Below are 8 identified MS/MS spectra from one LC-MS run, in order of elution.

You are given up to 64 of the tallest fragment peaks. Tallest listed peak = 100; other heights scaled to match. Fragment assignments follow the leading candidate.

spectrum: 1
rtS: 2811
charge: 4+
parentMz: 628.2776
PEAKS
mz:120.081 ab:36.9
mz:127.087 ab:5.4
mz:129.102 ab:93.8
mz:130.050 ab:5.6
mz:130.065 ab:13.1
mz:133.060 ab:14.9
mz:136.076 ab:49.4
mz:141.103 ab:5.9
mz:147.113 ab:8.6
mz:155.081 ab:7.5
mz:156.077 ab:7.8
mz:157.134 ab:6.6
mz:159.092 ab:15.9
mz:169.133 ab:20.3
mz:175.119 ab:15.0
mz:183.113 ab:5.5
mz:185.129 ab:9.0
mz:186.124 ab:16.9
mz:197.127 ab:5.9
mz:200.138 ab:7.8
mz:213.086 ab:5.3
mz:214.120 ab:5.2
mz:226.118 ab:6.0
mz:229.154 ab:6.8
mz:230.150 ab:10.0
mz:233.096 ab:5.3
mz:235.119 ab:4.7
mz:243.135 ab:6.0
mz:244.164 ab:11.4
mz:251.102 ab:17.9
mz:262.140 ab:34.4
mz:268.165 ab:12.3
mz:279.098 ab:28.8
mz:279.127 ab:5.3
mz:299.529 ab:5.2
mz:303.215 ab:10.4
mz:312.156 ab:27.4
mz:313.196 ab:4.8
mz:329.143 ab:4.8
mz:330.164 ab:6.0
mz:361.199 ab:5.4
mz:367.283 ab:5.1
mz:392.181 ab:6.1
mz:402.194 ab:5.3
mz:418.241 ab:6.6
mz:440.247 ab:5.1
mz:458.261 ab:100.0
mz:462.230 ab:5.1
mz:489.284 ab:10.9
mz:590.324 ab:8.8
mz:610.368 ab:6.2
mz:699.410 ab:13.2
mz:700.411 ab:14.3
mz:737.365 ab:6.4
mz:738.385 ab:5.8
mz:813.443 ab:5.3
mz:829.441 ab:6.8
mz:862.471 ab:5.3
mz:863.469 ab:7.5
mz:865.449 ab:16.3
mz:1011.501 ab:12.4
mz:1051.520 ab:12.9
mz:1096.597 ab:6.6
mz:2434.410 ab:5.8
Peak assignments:
| m/z | ion |
|---|---|
| 129.10 | y1-H2O |
| 120.08 | immonium F |
| 865.45 | y8 |
| 159.09 | immonium W |
| 1051.52 | y9 |
| 489.28 | y4 |
| 303.22 | y2 |
| 230.15 | b2 |
| 590.32 | y5 |
| 147.11 | y1 |
| 418.24 | y3 |
| 402.19 | b4 |
Putative peptide: TKGDNGEM[+15.9949]QDETHWGAFTADRK - 0.90
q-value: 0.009

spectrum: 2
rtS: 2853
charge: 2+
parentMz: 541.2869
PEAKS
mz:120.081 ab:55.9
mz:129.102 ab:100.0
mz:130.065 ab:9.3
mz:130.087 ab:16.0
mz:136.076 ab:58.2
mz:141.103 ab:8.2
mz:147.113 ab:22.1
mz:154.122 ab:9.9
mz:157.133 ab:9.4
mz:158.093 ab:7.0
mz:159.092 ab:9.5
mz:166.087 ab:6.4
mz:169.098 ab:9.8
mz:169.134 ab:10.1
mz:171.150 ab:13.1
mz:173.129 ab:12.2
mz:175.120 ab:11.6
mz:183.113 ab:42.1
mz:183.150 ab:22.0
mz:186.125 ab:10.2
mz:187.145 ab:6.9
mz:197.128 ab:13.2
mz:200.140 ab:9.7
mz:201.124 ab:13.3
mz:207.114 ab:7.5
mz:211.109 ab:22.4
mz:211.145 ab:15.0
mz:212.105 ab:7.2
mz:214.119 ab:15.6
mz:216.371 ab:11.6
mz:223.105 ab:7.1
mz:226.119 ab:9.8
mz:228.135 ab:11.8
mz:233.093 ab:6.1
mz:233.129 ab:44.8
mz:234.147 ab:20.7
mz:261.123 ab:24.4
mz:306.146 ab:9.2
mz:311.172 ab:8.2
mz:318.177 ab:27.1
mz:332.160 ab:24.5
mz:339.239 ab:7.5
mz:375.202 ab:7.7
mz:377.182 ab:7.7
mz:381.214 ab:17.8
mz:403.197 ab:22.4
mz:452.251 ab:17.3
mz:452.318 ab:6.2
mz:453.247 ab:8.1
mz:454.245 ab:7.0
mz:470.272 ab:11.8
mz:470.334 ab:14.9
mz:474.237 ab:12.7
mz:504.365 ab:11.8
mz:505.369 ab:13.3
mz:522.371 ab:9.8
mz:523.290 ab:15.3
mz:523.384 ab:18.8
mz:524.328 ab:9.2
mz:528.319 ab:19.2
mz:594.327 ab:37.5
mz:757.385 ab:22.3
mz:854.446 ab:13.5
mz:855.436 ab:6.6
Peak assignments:
| m/z | ion |
|---|---|
| 129.10 | y1-H2O |
| 136.08 | immonium Y |
| 120.08 | immonium F |
| 594.33 | y6 |
| 332.16 | internal PYA |
| 403.20 | internal PYAA |
| 211.11 | b2-NH3 |
| 757.39 | y7 |
| 147.11 | y1 |
| 234.15 | y2 |
| 381.21 | y3 |
| 452.25 | y4 |
| 130.09 | y1-NH3 |
| 214.12 | internal AAA |
| 523.29 | y5 |
| 854.45 | y8 |
| 474.24 | internal PYAAA |
| 228.14 | b2 |
| 200.14 | a2 |
| 306.15 | internal YAA |
| 377.18 | internal YAAA |
Putative peptide: LNPYAAAFSK - 0.99
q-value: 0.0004

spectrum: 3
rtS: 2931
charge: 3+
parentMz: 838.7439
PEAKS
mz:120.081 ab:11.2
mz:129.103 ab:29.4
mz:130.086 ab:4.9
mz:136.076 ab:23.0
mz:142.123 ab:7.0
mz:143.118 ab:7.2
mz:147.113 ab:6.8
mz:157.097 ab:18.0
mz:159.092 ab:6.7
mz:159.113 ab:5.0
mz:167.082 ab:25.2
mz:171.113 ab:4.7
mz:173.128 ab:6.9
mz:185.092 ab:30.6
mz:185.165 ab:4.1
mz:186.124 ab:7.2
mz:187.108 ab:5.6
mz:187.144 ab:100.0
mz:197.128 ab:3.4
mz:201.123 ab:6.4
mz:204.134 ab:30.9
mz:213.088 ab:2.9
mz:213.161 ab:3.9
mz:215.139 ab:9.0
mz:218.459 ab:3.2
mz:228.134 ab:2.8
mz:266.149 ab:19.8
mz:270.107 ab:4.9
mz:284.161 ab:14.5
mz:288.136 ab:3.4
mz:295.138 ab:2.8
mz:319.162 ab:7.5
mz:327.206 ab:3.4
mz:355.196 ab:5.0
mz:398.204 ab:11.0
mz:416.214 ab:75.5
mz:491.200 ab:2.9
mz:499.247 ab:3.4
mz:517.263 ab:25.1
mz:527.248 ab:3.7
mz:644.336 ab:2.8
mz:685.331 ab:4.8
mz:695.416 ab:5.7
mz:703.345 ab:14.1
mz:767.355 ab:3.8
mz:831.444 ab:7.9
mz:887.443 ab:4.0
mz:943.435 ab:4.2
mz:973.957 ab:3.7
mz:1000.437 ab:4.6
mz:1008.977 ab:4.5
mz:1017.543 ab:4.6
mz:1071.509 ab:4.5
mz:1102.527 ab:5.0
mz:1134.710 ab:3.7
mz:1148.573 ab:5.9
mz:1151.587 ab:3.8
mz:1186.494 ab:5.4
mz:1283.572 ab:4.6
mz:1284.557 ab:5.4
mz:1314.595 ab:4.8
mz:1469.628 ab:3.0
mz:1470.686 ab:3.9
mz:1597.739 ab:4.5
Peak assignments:
| m/z | ion |
|---|---|
| 187.14 | a2 |
| 416.21 | y4 |
| 204.13 | y2 |
| 185.09 | internal PS |
| 129.10 | y1-H2O |
| 167.08 | internal PS-H2O |
| 517.26 | y5 |
| 266.15 | internal PSV-H2O |
| 157.10 | internal PS-CO |
| 284.16 | internal PSV |
| 703.35 | y6 |
| 398.20 | y4-H2O |
| 215.14 | b2 |
| 831.44 | y7 |
| 319.16 | y3 |
| 186.12 | y2-H2O |
| 143.12 | internal VA-CO |
| 147.11 | y1 |
| 159.09 | immonium W |
| 187.11 | y2-NH3 |
| 355.20 | internal PSVA |
| 130.09 | y1-NH3 |
| 270.11 | internal PDG |
| 685.33 | y6-H2O |
| 171.11 | internal VA |
| 1017.54 | y9 |
| 1008.98 | y18++ |
| 887.44 | y15++ |
| 527.25 | internal PSVAGD |
| 288.14 | internal WT |
| 499.25 | y5-H2O |
| 197.13 | b2-H2O |
| 213.09 | internal PD |
| 228.13 | internal VAG |
Putative peptide: TIPSVAGDWDRSPDSVKWTPDGK - 0.99
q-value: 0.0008

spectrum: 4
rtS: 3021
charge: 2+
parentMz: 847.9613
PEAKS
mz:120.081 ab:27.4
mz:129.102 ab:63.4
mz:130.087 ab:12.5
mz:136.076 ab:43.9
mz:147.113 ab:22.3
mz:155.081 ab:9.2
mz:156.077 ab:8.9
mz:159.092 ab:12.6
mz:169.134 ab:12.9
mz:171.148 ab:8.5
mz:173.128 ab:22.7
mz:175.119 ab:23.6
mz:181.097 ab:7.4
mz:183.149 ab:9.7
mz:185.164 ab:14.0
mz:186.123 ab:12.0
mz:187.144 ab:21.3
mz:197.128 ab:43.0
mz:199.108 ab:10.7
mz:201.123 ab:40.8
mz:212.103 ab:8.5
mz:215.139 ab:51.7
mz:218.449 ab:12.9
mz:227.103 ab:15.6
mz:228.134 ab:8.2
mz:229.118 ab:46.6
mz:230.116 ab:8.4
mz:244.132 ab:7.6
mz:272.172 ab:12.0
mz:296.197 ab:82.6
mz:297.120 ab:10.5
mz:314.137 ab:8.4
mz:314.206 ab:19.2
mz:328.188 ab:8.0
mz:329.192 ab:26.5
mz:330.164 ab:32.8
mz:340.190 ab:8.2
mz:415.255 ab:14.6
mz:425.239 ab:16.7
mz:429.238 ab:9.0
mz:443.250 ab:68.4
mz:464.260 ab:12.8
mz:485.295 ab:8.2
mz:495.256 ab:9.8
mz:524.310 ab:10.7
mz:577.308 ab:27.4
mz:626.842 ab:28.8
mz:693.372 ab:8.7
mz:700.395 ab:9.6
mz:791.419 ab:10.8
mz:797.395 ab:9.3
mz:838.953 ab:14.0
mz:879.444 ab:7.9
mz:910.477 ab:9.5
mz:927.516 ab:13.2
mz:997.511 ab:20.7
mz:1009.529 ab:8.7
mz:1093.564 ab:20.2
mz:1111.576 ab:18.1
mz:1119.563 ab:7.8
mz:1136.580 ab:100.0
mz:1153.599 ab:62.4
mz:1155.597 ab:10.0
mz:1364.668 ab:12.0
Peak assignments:
| m/z | ion |
|---|---|
| 1136.58 | y10-NH3 |
| 296.20 | b3-H2O |
| 443.25 | b4 |
| 1153.60 | y10 |
| 215.14 | b2 |
| 229.12 | internal VE |
| 197.13 | b2-H2O |
| 201.12 | internal TV |
| 330.16 | internal TVE |
| 626.84 | y11++ |
| 577.31 | y10++ |
| 329.19 | y3 |
| 175.12 | y1 |
| 173.13 | internal TV-CO |
| 187.14 | a2 |
| 314.21 | b3 |
| 425.24 | b4-H2O |
| 227.10 | internal PE |
| 415.26 | a4 |
| 838.95 | prec-H2O++ |
| 927.52 | y8 |
| 464.26 | y8++ |
| 272.17 | y2 |
| 791.42 | y14++ |
| 524.31 | b5-H2O |
| 199.11 | internal PE-CO |
| 910.48 | y8-NH3 |
| 797.40 | y7-NH3 |
| 155.08 | internal GP |
| 485.30 | y4 |
| 228.13 | internal LN |
| 328.19 | internal VEV |
Putative peptide: LTVEVPELNTNRGPR - 0.99
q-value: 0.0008
From protein: Cell wall glucanase (Scw4), putative (AFUA_6G12380, Q4WLT6)
Residues: 87-101

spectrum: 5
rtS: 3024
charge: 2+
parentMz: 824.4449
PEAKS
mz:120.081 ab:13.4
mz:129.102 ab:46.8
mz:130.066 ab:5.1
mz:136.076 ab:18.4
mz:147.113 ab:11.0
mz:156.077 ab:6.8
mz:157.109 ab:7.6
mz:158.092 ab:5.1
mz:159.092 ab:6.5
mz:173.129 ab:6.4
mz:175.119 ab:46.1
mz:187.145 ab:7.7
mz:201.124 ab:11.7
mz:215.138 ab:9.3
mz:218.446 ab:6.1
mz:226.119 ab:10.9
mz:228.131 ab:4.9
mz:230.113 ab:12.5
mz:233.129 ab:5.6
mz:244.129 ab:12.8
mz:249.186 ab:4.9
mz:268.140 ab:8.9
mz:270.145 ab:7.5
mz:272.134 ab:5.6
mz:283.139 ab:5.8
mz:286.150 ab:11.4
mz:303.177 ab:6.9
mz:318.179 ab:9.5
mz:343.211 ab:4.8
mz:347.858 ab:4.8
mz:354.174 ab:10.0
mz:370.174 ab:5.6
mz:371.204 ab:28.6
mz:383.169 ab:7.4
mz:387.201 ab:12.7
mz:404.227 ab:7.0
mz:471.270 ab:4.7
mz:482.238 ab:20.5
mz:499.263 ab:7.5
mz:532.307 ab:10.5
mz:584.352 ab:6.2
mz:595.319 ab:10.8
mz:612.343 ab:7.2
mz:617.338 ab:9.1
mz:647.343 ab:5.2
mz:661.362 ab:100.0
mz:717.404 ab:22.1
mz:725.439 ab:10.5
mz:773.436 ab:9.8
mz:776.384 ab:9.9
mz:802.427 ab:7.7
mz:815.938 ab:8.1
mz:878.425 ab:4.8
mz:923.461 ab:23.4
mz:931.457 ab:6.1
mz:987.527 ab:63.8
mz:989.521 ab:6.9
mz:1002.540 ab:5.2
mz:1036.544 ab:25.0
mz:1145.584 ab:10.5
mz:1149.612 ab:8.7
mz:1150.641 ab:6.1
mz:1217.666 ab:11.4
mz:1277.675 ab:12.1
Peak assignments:
| m/z | ion |
|---|---|
| 661.36 | y6 |
| 987.53 | b8 |
| 175.12 | y1 |
| 371.20 | b3 |
| 1036.54 | y9 |
| 923.46 | y8 |
| 717.40 | y12++ |
| 482.24 | b4-NH3 |
| 120.08 | immonium F |
| 387.20 | y3-NH3 |
| 230.11 | internal TQ |
| 1277.68 | y11 |
| 201.12 | internal VT |
| 286.15 | y2-NH3 |
| 595.32 | b5-NH3 |
| 725.44 | b6 |
| 1145.58 | b10 |
| 354.17 | b3-NH3 |
| 776.38 | y7 |
| 1149.61 | y10 |
| 815.94 | prec-NH3++ |
| 157.11 | y1-H2O |
| 499.26 | b4 |
| 612.34 | b5 |
| 404.23 | y3 |
| 303.18 | y2 |
| 173.13 | internal VT-CO |
| 584.35 | a5 |
| 272.13 | internal DR |
| 158.09 | y1-NH3 |
| 343.21 | a3 |
| 471.27 | a4 |
Putative peptide: VDRQIIFDTGVTQR - 0.99
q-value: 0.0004
From protein: Multicopper oxidase abr1 (abr1, Q4WZB4)
Residues: 344-357

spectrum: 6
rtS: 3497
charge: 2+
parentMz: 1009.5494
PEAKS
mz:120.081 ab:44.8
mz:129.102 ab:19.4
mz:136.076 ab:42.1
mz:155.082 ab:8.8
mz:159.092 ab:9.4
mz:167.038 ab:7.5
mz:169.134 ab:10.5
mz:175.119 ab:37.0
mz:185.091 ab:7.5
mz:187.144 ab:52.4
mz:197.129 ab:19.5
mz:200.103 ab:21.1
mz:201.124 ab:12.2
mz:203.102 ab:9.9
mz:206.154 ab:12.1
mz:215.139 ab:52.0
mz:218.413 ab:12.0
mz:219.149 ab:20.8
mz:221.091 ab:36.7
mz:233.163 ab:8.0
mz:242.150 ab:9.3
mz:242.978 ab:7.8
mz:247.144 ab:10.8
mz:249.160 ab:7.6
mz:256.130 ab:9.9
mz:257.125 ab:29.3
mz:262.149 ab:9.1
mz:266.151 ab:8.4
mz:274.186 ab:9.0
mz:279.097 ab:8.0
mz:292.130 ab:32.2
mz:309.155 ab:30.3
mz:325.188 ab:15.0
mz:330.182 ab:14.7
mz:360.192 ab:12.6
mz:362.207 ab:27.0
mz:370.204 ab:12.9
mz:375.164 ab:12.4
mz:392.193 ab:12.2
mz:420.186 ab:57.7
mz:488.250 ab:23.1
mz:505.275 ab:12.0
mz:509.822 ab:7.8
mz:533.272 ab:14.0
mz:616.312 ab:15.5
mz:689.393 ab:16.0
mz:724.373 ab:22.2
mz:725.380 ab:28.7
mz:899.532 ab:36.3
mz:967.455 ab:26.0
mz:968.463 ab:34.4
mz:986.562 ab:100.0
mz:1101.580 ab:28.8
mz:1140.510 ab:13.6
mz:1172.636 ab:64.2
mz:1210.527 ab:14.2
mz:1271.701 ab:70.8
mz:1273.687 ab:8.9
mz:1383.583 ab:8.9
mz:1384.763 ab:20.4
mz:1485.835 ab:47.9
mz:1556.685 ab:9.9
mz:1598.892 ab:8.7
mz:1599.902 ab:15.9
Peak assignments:
| m/z | ion |
|---|---|
| 986.56 | y10 |
| 1271.70 | y13 |
| 1172.64 | y12 |
| 420.19 | b4 |
| 187.14 | internal IT-CO |
| 215.14 | internal IT |
| 1485.84 | y15 |
| 136.08 | immonium Y |
| 175.12 | y1 |
| 221.09 | b2 |
| 899.53 | y9 |
| 292.13 | b3 |
| 257.13 | internal GAQ |
| 1101.58 | y11 |
| 200.10 | internal AQ |
| 1384.76 | y14 |
| 197.13 | internal IT-H2O |
| 689.39 | y7 |
| 1599.90 | y16 iso1 |
| 616.31 | b6-H2O |
| 533.27 | b5 |
| 392.19 | a4 |
| 201.12 | internal IS |
| 505.28 | a5 |
| 242.15 | internal QI |
| 274.19 | y2 |
| 1598.89 | y16 |
| 185.09 | internal SP |
Putative peptide: YGAQITIVADSPISGASLVR - 0.99
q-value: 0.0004
From protein: Galactose oxidase, putative (AFUB_092400, B0YBD3)
Residues: 632-651

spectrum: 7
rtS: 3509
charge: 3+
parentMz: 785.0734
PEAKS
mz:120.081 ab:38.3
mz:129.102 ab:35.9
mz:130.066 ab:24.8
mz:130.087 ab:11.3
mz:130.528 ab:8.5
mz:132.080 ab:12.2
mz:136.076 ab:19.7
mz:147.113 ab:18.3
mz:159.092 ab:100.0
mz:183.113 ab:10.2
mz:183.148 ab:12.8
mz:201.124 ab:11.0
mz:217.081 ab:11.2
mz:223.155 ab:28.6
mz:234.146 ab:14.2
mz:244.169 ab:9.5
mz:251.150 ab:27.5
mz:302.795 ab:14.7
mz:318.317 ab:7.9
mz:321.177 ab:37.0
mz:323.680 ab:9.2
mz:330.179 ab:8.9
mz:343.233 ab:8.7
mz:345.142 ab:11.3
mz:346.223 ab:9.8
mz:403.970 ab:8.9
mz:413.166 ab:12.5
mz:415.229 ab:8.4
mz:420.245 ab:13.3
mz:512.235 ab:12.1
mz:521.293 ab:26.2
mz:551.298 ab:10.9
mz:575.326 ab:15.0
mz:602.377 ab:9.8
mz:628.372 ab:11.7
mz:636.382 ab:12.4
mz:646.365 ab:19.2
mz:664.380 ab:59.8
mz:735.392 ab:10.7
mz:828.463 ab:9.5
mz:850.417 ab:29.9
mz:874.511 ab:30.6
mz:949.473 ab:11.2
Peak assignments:
| m/z | ion |
|---|---|
| 159.09 | immonium W |
| 664.38 | b7 |
| 321.18 | y3 |
| 129.10 | y1-H2O |
| 874.51 | b9 |
| 850.42 | y8 |
| 223.16 | a2 |
| 251.15 | b2 |
| 521.29 | y5 |
| 646.37 | b7-H2O |
| 147.11 | y1 |
| 575.33 | b6-H2O |
| 234.15 | y2 |
| 420.25 | y4 |
| 636.38 | a7 |
| 345.14 | internal SEQ |
| 130.09 | y1-NH3 |
| 949.47 | y9 |
| 217.08 | internal SE |
| 201.12 | internal VT |
| 735.39 | y7 |
| 183.11 | internal VT-H2O |
| 346.22 | b3-H2O |
Putative peptide: HIIGATAPLWSEQVDDVTVSSK - 0.99
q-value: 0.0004

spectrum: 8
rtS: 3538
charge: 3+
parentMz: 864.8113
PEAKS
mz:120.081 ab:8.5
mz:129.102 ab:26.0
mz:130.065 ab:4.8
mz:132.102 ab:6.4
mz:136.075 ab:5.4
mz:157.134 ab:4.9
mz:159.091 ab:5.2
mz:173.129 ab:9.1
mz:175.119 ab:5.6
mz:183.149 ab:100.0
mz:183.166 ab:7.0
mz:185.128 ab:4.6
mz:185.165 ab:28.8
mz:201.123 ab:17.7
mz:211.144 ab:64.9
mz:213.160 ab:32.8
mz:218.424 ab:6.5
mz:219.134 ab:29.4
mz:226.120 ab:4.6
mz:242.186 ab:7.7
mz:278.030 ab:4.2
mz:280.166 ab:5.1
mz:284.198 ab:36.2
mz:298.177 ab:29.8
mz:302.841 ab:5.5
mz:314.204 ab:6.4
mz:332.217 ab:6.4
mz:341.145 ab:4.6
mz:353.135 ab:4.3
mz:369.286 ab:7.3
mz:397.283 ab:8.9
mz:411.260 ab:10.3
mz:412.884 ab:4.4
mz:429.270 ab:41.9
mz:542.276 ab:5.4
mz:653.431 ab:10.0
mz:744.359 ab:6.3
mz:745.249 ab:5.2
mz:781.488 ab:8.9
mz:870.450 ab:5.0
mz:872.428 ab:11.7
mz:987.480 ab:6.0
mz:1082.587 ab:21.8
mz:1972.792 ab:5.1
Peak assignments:
| m/z | ion |
|---|---|
| 183.15 | internal PI-CO |
| 211.14 | internal PI |
| 429.27 | y4 |
| 284.20 | b3 |
| 213.16 | b2 |
| 298.18 | internal PLS |
| 219.13 | y2 |
| 185.17 | a2 |
| 1082.59 | b9 |
| 201.12 | y2-H2O |
| 411.26 | y4-H2O |
| 653.43 | b6 |
| 781.49 | b7 |
| 397.28 | b4 |
| 120.08 | immonium F |
| 242.19 | internal LK |
| 369.29 | a4 |
| 314.20 | y3-H2O |
| 132.10 | y1 |
| 332.22 | y3 |
| 159.09 | immonium W |
| 280.17 | internal PLS-H2O |
| 157.13 | internal AL-CO |
| 226.12 | internal GAP |
| 341.15 | internal PEN |
| 185.13 | internal AL |
Putative peptide: LVALKQQWDPENKFGAGAPIPLSL - 0.90
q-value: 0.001
From protein: FAD-linked oxidoreductase fmqD (fmqD, Q4WLW6)
Residues: 474-497

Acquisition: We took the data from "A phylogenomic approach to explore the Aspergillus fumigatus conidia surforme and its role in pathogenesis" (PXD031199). Trypsin shaving of 1e9 conidia for 5 min at 37 C, filtered, acidified, dried; nanoLC (C18, 90 min gradient) on Q Exactive HF, Top15 DDA, positive mode. The sample: material: conidial surface peptides (trypsin shaving); medium: potato dextrose agar. Protease: trypsin. Spectrometer: Q Exactive HF.